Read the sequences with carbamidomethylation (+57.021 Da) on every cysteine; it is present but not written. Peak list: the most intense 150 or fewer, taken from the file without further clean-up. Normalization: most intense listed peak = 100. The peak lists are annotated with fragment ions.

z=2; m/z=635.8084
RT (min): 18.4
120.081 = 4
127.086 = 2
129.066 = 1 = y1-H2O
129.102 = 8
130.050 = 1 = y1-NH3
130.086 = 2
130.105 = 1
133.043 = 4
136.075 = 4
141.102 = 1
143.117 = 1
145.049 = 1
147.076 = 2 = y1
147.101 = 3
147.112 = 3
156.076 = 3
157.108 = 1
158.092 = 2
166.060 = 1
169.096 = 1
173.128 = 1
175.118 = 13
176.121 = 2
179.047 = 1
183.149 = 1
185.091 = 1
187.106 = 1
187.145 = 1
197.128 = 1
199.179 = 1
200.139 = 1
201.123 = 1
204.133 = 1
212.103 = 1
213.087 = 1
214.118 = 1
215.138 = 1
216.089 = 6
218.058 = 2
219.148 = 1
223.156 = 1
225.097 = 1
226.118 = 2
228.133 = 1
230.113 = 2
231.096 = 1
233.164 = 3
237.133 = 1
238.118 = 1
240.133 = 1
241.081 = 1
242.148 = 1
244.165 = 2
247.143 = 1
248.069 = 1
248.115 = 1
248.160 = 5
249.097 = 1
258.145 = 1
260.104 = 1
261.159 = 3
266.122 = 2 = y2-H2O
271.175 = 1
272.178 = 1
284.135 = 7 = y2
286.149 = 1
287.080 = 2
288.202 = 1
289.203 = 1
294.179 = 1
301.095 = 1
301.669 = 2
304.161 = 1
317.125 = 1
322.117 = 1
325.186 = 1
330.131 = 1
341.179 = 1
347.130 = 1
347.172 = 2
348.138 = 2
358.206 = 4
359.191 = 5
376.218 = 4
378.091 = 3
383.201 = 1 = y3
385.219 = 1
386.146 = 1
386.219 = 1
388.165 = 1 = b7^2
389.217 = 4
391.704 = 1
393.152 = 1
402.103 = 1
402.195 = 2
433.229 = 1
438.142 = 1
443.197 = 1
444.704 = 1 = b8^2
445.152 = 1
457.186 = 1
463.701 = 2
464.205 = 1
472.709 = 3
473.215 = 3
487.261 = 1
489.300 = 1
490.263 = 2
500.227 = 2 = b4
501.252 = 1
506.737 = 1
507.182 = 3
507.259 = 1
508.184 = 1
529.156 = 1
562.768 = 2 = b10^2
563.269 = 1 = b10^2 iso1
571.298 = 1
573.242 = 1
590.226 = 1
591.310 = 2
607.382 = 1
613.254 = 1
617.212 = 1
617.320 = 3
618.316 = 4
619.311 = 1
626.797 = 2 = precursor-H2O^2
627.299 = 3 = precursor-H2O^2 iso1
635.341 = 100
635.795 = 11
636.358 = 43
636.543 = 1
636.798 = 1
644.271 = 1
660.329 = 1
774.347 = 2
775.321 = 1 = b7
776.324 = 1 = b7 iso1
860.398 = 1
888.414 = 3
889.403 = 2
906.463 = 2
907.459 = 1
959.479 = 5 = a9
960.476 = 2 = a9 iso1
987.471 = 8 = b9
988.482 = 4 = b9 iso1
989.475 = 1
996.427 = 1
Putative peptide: RMPDGSMLVHQ [70%]

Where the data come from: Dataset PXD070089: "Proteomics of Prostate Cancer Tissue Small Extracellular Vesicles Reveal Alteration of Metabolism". The biological material was derived from Mus musculus. Conditions of this sample: material: prostate tissue small extracellular vesicles; extract: ultracentrifugation with iodixanol density cushion. The proteins were cleaved with trypsin. Mass spectrometer Q Exactive HF, fragmentation HCD.